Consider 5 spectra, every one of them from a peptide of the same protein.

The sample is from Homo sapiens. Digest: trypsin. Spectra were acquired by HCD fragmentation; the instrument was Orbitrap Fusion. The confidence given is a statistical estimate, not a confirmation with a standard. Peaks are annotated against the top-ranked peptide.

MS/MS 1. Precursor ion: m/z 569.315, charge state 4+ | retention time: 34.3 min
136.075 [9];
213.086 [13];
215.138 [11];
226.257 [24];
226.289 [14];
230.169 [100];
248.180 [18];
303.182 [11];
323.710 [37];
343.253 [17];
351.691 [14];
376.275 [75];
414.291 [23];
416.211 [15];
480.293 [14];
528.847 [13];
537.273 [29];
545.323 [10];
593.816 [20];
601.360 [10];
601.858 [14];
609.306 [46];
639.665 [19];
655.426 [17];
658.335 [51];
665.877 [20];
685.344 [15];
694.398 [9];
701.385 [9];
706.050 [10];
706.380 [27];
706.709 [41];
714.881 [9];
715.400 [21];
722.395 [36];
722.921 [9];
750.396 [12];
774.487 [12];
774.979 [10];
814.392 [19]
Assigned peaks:
376.275  y1 +K[TMT6plex]
323.710  y3^2+ +NR
480.293  y6^2+ +LAE
601.360  y8^2+ +LE
665.877  y9^2+ +E
351.691  b4^2+
416.211  b5^2+ +E
537.273  b7^2+ +LE
593.816  b8^2+ +L
658.335  b9^2+ +E
714.881  b10^2+ +L
750.396  b11^2+ +A
685.344  b4-NH3
814.392  b5-NH3
230.169  tag ion
601.858  y8^2+ isotope
Proposed sequence: [TMT6plex]-SNRDELELELAENRK[TMT6plex] [0.99]

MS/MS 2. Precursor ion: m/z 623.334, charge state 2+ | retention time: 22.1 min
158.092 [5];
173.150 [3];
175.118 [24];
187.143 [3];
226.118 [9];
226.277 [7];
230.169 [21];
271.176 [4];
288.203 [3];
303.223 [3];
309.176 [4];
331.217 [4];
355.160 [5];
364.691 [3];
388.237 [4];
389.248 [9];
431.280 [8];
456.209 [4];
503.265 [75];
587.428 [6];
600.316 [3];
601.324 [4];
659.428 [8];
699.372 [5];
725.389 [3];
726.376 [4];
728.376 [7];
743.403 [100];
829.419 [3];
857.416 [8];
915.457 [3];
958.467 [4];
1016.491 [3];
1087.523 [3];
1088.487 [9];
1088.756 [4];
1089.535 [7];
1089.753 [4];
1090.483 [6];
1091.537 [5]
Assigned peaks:
175.118  y1 +R
288.203  y2 +L
389.248  y3 +T
743.403  y6 +PQE
915.457  y8 +GD
331.217  b1 +[TMT6plex]-T
388.237  b2 +G
503.265  b3 +D
600.316  b4 +P
728.376  b5 +Q
857.416  b6 +E
958.467  b7 +T
158.092  y1-NH3
271.176  y2-NH3
725.389  y6-H2O
726.376  y6-NH3
303.223  a1
829.419  a6
226.118  internal PQ
355.160  internal PQE
456.209  internal PQET
230.169  tag ion
Proposed sequence: [TMT6plex]-TGDPQETLR [0.99]

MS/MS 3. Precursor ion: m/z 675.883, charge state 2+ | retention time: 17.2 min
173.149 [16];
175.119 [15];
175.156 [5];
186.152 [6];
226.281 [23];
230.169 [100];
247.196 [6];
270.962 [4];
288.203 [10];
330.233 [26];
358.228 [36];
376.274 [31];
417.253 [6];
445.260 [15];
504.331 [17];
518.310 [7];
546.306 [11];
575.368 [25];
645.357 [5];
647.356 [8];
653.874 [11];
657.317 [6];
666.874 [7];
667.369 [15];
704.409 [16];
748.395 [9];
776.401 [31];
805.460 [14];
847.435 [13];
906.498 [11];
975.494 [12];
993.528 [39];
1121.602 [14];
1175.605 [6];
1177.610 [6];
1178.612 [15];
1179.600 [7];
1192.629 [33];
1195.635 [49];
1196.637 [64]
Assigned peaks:
376.274  y1 +K[TMT6plex]
504.331  y2 +Q
575.368  y3 +A
704.409  y4 +E
805.460  y5 +T
906.498  y6 +T
993.528  y7 +S
358.228  b1 +[TMT6plex]-Q
445.260  b2 +S
546.306  b3 +T
647.356  b4 +T
776.401  b5 +E
847.435  b6 +A
975.494  b7 +Q
330.233  a1
518.310  a3
666.874  p-H2O^2+
667.369  p-NH3^2+
230.169  tag ion
Proposed sequence: [TMT6plex]-QSTTEAQK[TMT6plex] [0.99]

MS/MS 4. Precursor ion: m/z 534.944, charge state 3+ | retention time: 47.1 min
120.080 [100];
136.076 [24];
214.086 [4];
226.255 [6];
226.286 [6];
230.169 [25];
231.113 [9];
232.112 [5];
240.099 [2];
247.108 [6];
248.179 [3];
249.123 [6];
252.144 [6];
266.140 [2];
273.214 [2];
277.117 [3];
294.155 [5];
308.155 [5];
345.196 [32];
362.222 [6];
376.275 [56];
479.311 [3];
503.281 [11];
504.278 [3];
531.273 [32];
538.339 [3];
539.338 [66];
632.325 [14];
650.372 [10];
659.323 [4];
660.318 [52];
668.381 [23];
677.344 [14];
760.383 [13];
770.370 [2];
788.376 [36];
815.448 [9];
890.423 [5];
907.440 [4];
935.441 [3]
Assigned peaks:
376.275  y1 +K[TMT6plex]
539.338  y2 +Y
668.381  y3 +E
815.448  y4 +F
345.196  b1 +[TMT6plex]-D
531.273  b2 +W
660.318  b3 +E
788.376  b4 +Q
935.441  b5 +F
650.372  y3-H2O
770.370  b4-H2O
503.281  a2
632.325  a3
760.383  a4
249.123  internal FE-CO
277.117  internal FE
120.080  immonium F
136.076  immonium Y
230.169  tag ion
Proposed sequence: [TMT6plex]-DWEQFEYK[TMT6plex] [0.99]

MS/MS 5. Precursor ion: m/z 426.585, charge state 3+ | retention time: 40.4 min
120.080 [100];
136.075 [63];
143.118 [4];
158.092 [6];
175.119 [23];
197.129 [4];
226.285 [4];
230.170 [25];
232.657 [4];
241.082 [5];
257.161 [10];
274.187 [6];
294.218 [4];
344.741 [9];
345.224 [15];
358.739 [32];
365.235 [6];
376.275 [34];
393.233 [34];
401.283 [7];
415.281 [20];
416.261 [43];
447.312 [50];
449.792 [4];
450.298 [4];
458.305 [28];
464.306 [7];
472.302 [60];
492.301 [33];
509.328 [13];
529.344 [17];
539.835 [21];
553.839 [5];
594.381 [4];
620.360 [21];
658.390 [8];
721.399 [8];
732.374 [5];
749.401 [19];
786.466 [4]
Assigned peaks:
175.119  y1 +R
274.187  y2 +V
345.224  y3 +A
416.261  y4 +A
529.344  y5 +L
658.390  y6 +E
393.233  b1 +[TMT6plex]-Y
492.301  b2 +V
620.360  b3 +Q
749.401  b4 +E
158.092  y1-NH3
257.161  y2-NH3
732.374  b4-NH3
365.235  a1
464.306  a2
136.075  immonium Y
230.170  tag ion
Proposed sequence: [TMT6plex]-YVQELAAVR [0.99]

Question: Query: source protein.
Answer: Nuclear mitotic apparatus protein 1 (NUMA1, Q14980).